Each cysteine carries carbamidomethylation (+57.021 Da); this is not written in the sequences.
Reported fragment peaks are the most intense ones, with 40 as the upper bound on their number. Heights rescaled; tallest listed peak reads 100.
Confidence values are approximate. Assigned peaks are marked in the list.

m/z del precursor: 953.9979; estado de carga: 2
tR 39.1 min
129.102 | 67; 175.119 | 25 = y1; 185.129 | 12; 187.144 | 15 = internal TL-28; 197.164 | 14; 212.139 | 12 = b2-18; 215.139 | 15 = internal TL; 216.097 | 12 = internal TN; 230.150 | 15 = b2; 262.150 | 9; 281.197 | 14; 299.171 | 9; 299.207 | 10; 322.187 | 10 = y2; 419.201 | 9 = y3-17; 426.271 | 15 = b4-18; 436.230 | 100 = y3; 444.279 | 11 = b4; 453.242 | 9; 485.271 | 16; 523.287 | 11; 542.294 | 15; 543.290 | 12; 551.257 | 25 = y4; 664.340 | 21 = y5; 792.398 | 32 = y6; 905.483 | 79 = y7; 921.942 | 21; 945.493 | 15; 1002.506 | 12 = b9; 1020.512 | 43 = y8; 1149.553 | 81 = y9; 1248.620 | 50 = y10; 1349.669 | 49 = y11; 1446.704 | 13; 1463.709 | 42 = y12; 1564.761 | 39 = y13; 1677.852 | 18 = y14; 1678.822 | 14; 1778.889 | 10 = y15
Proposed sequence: KTLTNTVEDIQIDNFR - very high
Modifications: none | Formula: C82H135N23O29 | Calculated mass: 1905.9796 Da | Precursor mass error: +0.9 ppm | Bonds covered: 15 of 15 | Precursor neutral mass: 1905.981 Da | Order taken from the database: none

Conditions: The data were collected using HCD fragmentation. The peptides are synthetic standards.